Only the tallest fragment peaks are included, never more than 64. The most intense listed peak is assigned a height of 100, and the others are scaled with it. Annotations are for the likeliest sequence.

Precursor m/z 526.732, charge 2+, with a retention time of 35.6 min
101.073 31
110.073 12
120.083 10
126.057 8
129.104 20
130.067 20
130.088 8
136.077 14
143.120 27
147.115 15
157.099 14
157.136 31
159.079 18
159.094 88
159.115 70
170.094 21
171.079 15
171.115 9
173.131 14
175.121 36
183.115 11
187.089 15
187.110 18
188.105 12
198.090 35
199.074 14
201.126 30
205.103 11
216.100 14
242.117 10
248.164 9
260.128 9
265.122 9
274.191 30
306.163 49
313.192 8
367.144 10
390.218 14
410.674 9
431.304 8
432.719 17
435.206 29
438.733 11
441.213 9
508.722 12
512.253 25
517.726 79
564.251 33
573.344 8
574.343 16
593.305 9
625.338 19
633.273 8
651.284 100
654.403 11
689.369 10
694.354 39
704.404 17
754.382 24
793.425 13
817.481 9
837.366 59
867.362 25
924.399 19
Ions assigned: a1 at 101.073 | imm W at 159.094 | y1 at 175.121 | a2 at 188.105 | b2-H2O at 198.090 | b2-NH3 at 199.074 | b2 at 216.100 | y2 at 306.163 | y6-NH3^2+ at 410.674 | y3 at 435.206 | p-H2O^2+ at 517.726 | y4 at 564.251 | y5-H2O at 633.273 | y5 at 651.284 | y6 at 837.366 | y7 at 924.399
Best hit: QSWSEEMR, 99%
Molecular formula: C43H65N13O16S
Calculated mass: 1051.4393 Da
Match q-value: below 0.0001
Precursor neutral mass: 1051.449 Da
Order not shown by the fragments: none
Likely co-fragmented peptide: TGTVTMDVTK, 2+, precursor 526.78. Ions: y1 at 147.115 | b2 at 159.079 | y2 at 248.164 | b3 at 260.128 | y5 at 593.305 | y6 at 694.354 | y7 at 793.425

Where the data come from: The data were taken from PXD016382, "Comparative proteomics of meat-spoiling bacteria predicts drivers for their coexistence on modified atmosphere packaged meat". The sample: material: bacterial cells; medium: meat simulation medium; time: exponential growth phase. The proteins underwent trypsin digestion. The instrument was Q Exactive HF-X, and the fragmentation method was HCD.